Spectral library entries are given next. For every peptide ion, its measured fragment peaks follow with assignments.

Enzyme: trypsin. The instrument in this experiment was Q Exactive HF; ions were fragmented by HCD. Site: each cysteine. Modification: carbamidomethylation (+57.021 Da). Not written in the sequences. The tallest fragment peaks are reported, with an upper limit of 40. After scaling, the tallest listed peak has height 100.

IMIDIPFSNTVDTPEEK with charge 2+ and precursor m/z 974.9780
104.05 5.26 <immonium M>; 147.11 5.81 <y(1)>; 169.13 26.90; 186.12 10.93; 201.12 11.74 <internal-TV>
214.12 8.23; 217.14 81.20 <a(2)>; 229.12 20.34 <internal-ID>; 245.13 85.84 <b(2)>; 258.14 5.47 <y(2)-H2O>
276.15 7.75 <y(2)>; 313.19 8.73; 342.20 35.89 <internal-IDI>; 356.14 5.39 <internal-PEE>; 358.21 9.29 <b(3)>
360.16 36.72 <internal-MID>; 375.11 9.38; 445.25 8.78 <a(4)>; 455.29 6.56; 473.24 71.53 <b(4)>
502.25 26.22 <y(4)>; 558.33 8.89; 603.30 20.89 <y(5)>; 682.32 11.42 <y(12)++>; 718.33 14.77 <y(6)>
761.35 9.17; 817.38 5.70; 844.38 7.76; 862.39 7.00; 918.44 5.26 <y(8)>
1119.51 11.10 <y(10)>; 1161.66 9.92; 1259.71 6.17; 1260.72 12.21; 1266.56 6.50
1345.63 7.86 <y(12)-H2O>; 1346.61 8.39 <y(12)-NH3>; 1363.63 100.00 <y(12)>; 1591.74 6.33 <y(14)>; 1592.77 7.09
Certainty: 99%

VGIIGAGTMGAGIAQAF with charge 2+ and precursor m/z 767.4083
101.07 36.50 <immonium Q>; 120.08 42.77 <immonium F>; 143.12 14.48 <internal-GI-CO>; 155.08 7.64; 166.09 100.00 <y(1)>
171.11 14.29 <internal-GI>; 172.11 13.15 <internal-AQ-CO>; 182.09 8.69; 183.08 17.18; 191.12 8.47
200.10 95.26 <internal-AQ>; 225.16 10.50; 237.12 46.02 <y(2)>; 242.15 8.72 <internal-IGA>; 270.18 56.01 <b(3)>
271.14 18.44 <internal-AQA>; 299.17 10.97 <internal-IGAG>; 313.19 8.31 <internal-IAQ>; 327.20 7.34; 347.17 25.59 <y(3)-H2O>
355.27 15.58 <a(4)>; 365.18 8.22 <y(3)>; 383.27 12.99 <b(4)>; 398.24 14.75; 400.17 7.50
511.33 9.65 <b(6)>; 570.26 8.72; 651.38 7.84 <b(8)-H2O>; 688.35 7.85; 698.33 12.36
716.34 10.78; 782.42 8.82 <b(9)-H2O>; 857.45 8.00 <b(10)>; 910.48 7.61 <b(11)-H2O>; 928.49 11.87 <b(11)>
967.50 28.12 <b(12)-H2O>; 985.51 58.30 <b(12)>; 1080.58 8.98 <b(13)-H2O>; 1098.60 12.76 <b(13)>; 1169.64 7.62 <b(14)>
Certainty: 99%

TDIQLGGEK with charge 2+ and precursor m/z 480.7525
101.07 23.73 <immonium Q>; 102.06 43.19 <immonium E>; 110.07 35.99; 120.08 67.97; 129.07 25.93
129.10 47.05 <y(1)-H2O>; 130.09 21.62 <y(1)-NH3>; 136.08 20.09; 147.11 39.82 <y(1)>; 155.08 27.66
157.13 56.25; 158.09 34.06; 166.09 60.99; 171.08 43.24; 173.13 19.18
175.12 21.04; 185.13 19.24; 186.09 52.34; 189.09 46.31 <a(2)>; 201.12 33.37
216.10 32.52; 217.08 65.87 <b(2)>; 226.08 29.54 <internal-GGE-H2O>; 229.12 18.88; 237.12 17.46
242.15 19.82; 244.09 73.34 <internal-GGE>; 277.12 51.03; 283.13 19.09; 298.10 20.09
315.13 65.77; 390.20 44.31 <y(4)>; 417.21 100.00; 462.20 21.58; 503.28 45.70 <y(5)>
614.32 47.24 <y(6)-NH3>; 631.34 39.06 <y(6)>; 744.43 45.68 <y(7)>; 775.39 18.52; 859.45 17.49 <y(8)>
Certainty: 99%

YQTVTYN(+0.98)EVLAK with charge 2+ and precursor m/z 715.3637
110.07 7.87; 120.08 14.04; 129.10 12.46 <y(1)-H2O>; 133.06 6.18; 136.08 100.00 <immonium Y>
136.09 7.75; 147.10 6.54; 147.11 14.14 <y(1)>; 173.05 6.09; 173.13 6.34
175.12 7.56; 177.10 5.98; 181.10 41.24; 201.12 8.54 <y(2)-NH3>; 218.15 17.80 <y(2)>
247.11 9.61; 256.13 7.55; 275.10 13.71 <b(2)-NH3>; 284.12 22.89; 289.16 12.63
292.13 25.54 <b(2)>; 302.13 9.39; 340.17 10.35; 375.17 9.47 <b(3)-H2O>; 393.18 8.41 <b(3)>
430.30 8.15 <y(4)>; 486.27 9.65; 559.35 10.04 <y(5)>; 674.37 20.32 <y(6)>; 780.29 10.44
837.43 9.03 <y(7)>; 867.32 20.37; 938.49 13.56 <y(8)>; 980.41 14.07; 981.39 10.80
1127.47 9.50; 1128.48 10.13; 1138.60 14.00 <y(10)>; 1139.58 7.43; 1336.98 6.49
Certainty: 99%